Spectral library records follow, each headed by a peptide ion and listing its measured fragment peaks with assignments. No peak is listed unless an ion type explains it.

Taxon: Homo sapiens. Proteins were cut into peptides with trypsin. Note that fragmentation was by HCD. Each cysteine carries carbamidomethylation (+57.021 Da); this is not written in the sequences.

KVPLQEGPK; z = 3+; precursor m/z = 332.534
70.066 30 P immonium
72.082 6 V immonium
84.045 16 E-H2O immonium
84.082 20 K-NH3 immonium
86.097 100 L/I immonium
101.072 10 Q immonium
101.108 2 a1
102.056 6 E immonium
127.087 2 internal GP-CO
129.103 22 y1-H2O
130.087 13 y1-NH3
147.113 22 y1
155.082 1 internal GP
197.129 2 internal VP
210.161 3 b2-H2O
211.145 2 b2-NH3
226.155 2 y2-H2O
228.171 4 b2
242.151 5 internal LQ
244.167 3 y2
275.171 7 b5-NH3^2+
301.188 6 y3
308.199 2 b3-NH3
325.225 4 b3
412.218 2 y4-H2O
430.232 3 y4
438.307 1 b4
541.262 5 y5-NH3
Posterior probability: 0.99